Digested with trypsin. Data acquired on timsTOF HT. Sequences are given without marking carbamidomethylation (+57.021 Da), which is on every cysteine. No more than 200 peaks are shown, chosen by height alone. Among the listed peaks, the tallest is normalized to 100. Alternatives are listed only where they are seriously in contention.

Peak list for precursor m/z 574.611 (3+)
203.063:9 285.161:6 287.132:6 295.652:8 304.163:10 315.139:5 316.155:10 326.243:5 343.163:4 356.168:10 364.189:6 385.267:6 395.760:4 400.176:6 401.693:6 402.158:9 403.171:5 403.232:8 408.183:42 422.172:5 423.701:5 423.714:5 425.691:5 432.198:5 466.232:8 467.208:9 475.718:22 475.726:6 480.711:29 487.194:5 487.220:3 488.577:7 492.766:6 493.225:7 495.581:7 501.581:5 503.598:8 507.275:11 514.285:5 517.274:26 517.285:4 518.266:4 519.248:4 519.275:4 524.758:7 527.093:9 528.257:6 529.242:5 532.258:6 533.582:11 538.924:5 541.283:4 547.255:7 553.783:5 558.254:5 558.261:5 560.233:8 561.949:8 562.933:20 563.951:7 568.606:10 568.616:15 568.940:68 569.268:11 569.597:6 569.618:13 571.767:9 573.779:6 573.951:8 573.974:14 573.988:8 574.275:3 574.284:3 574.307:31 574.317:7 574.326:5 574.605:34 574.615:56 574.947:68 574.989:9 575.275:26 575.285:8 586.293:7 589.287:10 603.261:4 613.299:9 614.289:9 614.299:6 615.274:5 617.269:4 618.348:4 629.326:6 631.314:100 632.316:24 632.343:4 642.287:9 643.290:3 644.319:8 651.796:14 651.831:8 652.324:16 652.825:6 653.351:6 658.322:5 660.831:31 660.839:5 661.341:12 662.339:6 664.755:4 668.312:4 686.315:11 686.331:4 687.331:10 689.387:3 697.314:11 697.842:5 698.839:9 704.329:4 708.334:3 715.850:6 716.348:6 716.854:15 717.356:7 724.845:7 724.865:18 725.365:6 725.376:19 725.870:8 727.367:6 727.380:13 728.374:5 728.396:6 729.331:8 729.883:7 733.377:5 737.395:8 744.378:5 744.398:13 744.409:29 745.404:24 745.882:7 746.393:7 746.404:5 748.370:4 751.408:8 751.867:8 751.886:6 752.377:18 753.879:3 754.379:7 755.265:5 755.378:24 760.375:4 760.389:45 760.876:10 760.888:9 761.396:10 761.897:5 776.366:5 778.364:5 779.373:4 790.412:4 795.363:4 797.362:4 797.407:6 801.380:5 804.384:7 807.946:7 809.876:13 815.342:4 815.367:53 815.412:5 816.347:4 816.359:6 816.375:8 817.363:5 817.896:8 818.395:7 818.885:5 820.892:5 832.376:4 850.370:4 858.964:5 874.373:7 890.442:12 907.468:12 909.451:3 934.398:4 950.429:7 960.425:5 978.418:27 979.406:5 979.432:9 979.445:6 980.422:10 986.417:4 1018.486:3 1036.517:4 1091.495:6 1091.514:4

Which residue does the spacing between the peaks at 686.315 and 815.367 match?
The spacing of 129.052 matches glutamate (E), whose residue mass is 129.043.

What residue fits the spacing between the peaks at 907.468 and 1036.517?
A gap of 129.049 fits glutamate (E), residue mass 129.043.

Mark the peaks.
y2 304.163
y3 403.232
y4 517.274
y5 631.314
y5++ 316.155
y6 744.398
y7 907.468
y8 1036.517
y10++ 660.831
y11++ 724.865
y12++ 760.389
y13++ 817.896
b2 203.063
b4 402.158
b5 558.261
b6 686.315
b7 815.367
b7++ 408.183
b8 978.418
b9 1091.495
y2-NH3 287.132
y5-H2O 613.299
y5-NH3 614.289
y6-NH3 727.367
y6-NH3++ 364.189
y7-NH3 890.442
y8-H2O 1018.486
y10-H2O++ 651.831
y10-NH3++ 652.324
y11-H2O++ 715.850
y11-NH3++ 716.348
y12-NH3++ 751.867
b6-H2O 668.312
b7-H2O 797.362
b8-H2O 960.425
b8-H2O++ 480.711
b11-NH3++ 651.796
a6 658.322
a8 950.429
parent-H2O+++ 568.606
parent-NH3+++ 568.940
int. NVE 343.163
y5-H2O iso1 614.299
y5 iso1 632.316
y10-NH3++ iso1 652.825
y11++ iso1 725.365
y11++ iso2 725.870
y6-NH3 iso1 728.374
y12++ iso1 760.888
y12++ iso2 761.396
y12++ iso3 761.897
y13++ iso1 818.395

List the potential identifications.
- SDAQRQEYLNNVER, probability 99%

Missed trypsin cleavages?
The chain stayed uncut after R5, which makes 1.

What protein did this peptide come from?
ABC transmembrane type-1 domain-containing protein (NEF87_000724, A0ABY6HLP8), residues 48 to 61.

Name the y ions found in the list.
y2, y3, y4, y5, y6, y7, y8, y10, y11, y12 and y13.